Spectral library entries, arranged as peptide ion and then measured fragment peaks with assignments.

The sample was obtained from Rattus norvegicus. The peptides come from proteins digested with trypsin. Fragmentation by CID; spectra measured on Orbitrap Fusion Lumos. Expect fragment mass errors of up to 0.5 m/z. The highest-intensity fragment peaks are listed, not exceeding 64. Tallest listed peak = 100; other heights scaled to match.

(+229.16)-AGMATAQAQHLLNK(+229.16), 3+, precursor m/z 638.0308
(230.24 6) (251.16 5) (301.21 3)[b1] (357.78 15) (376.23 14)[y1]
(421.80 4) (427.27 24)[y5++] (431.09 4) (431.79 4) (457.33 3)
(466.30 9)[b8++] (473.40 4) (482.46 12) (489.34 10)[b3] (490.32 47)[y2]
(491.52 5) (526.86 8)[y7++] (560.11 6) (576.63 13) (577.25 4)
(584.93 30) (586.26 20)[y3-NH3] (590.00 19)[b10-H2O++] (598.84 100)[b10++] (599.89 4)
(602.39 7) (603.36 99)[y3] (604.37 11)[y3 isotope] (616.77 10) (617.47 4)
(623.16 5) (626.47 6)[y9++] (629.59 4) (632.30 57)[p-H2O+++] (641.43 3)
(646.83 4) (655.39 64)[b11++] (656.59 3) (661.26 10)[b5] (676.94 4)[y10++]
(689.29 3) (690.39 11) (698.06 4) (703.33 3) (711.98 56)[b12++]
(716.44 46)[y4] (717.53 4)[y4 isotope] (732.32 9)[b6] (769.00 22)[b13++ or y12-H2O++] (769.84 5)
(778.07 3)[y12++] (805.59 3) (806.59 6)[y13++] (853.51 17)[y5] (854.51 5)[y5 isotope]
(860.45 15)[b7] (869.04 4) (877.77 27) (878.66 8) (931.54 13)[b8]
(933.49 4) (981.70 5)[y6] (1059.56 45)[b9] (1060.56 8)[b9 isotope]
Assignment confidence: 99%

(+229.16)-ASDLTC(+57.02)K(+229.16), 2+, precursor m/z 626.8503
(230.24 23) (273.25 3)[a1] (301.20 9)[b1] (376.24 17)[y1] (388.20 7)[b2]
(406.34 6) (431.29 3) (450.97 3) (502.30 3) (503.23 100)[b3]
(504.11 4)[b3 isotope] (536.33 16)[y2] (548.10 9) (565.44 4) (572.19 3)
(573.17 6) (574.21 4) (578.95 6) (581.37 9) (591.33 7)
(592.35 4) (593.60 5) (594.81 48) (595.89 3) (600.09 4)
(602.73 4) (603.78 3) (604.90 23) (605.80 18) (608.85 3)
(610.55 4) (611.64 3) (614.48 7) (615.08 3) (616.27 15)[b4]
(617.91 46)[p-H2O++] (618.91 4) (620.86 16) (634.47 3) (637.33 18)[y3]
(644.17 3) (673.23 3) (717.37 11)[b5] (732.43 3)[y4-H2O] (743.56 3)
(750.40 94)[y4] (751.46 7)[y4 isotope] (796.20 3) (805.31 3) (847.39 4)[y5-H2O]
(860.72 6) (865.49 12)[y5] (877.37 11)[b6] (895.39 13) (952.45 30)[y6]
(1023.53 20) (1077.53 5) (1078.51 4) (1094.53 60) (1095.53 44)
(1096.55 18) (1097.46 3) (1098.58 18) (1123.60 5)
Assignment confidence: 99%

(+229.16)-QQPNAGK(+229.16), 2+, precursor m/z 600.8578
(230.13 6) (330.31 5)[a1] (358.26 12)[b1 or y1-H2O] (376.22 3)[y1] (433.30 6)[y2]
(458.40 4)[a2] (486.24 31)[b2] (504.27 5)[y3] (507.58 10) (508.45 5)
(512.90 2) (521.68 8) (535.29 2) (536.77 6) (543.24 3)
(545.86 3) (547.11 3) (551.38 2) (552.16 2) (553.96 6)
(557.09 3) (559.35 3) (560.24 2) (562.11 6) (562.93 3)
(564.87 4) (565.60 4) (568.03 100) (568.79 97) (569.52 8)
(570.89 4) (573.55 2) (574.17 2) (576.83 2) (578.16 3)
(579.72 7) (580.59 2) (582.85 21) (583.98 2) (586.08 7)
(587.93 3) (589.02 7) (592.06 42)[p-H2O++] (594.69 10) (618.62 5)
(687.36 2) (688.40 3) (697.20 3) (715.39 42)[y5] (716.42 3)[y5 isotope]
(731.67 3) (768.38 2)[b5] (787.15 3) (813.47 6) (822.17 2)
(823.17 2) (825.59 7) (826.48 7)[y6-NH3] (843.45 10)[y6] (971.50 6)
(1025.67 4) (1042.57 25) (1043.59 14) (1044.33 2)
Assignment confidence: 98%